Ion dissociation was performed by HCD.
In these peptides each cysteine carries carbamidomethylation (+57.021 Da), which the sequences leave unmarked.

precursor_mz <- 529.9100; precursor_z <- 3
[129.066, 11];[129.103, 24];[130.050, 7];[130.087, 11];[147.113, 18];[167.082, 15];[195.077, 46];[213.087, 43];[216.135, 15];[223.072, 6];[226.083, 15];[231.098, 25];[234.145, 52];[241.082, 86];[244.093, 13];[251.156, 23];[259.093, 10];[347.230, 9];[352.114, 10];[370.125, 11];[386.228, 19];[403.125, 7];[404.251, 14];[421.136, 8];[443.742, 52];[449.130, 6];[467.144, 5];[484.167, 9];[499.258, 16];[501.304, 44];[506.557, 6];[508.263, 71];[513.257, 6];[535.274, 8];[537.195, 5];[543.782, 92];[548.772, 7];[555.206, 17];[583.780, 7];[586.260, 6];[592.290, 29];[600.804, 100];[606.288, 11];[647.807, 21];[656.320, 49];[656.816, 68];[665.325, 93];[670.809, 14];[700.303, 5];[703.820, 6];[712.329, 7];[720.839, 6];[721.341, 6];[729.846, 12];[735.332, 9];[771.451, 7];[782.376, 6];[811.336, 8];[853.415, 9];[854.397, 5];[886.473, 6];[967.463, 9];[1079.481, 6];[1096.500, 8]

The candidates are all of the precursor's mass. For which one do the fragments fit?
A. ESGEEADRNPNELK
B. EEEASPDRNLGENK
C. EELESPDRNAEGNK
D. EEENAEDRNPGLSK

Option D, EEENAEDRNPGLSK.

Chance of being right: 90%
What each peak is: 147.113 y1 +K, 234.145 y2 +S, 347.230 y3 +L, 404.251 y4 +G, 501.304 y5 +P, 251.156 y5(2+), 771.451 y7 +RN, 386.228 y7(2+), 886.473 y8 +D, 443.742 y8(2+), 508.263 y9(2+) +E, 543.782 y10(2+) +A, 600.804 y11(2+) +N, 665.325 y12(2+) +E, 729.846 y13(2+) +E, 259.093 b2 +EE, 129.103 y1-H2O, 130.087 y1-NH3, 216.135 y2-H2O, 499.258 y9-H2O(2+), 592.290 y11-NH3(2+), 656.320 y12-H2O(2+), 656.816 y12-NH3(2+), 720.839 y13-H2O(2+), 241.082 b2-H2O, 370.125 b3-H2O, 484.167 b4-H2O, 555.206 b5-H2O, 231.098 a2, 226.083 internal EN-H2O, 244.093 internal EN, 721.341 y13-H2O(2+) isotope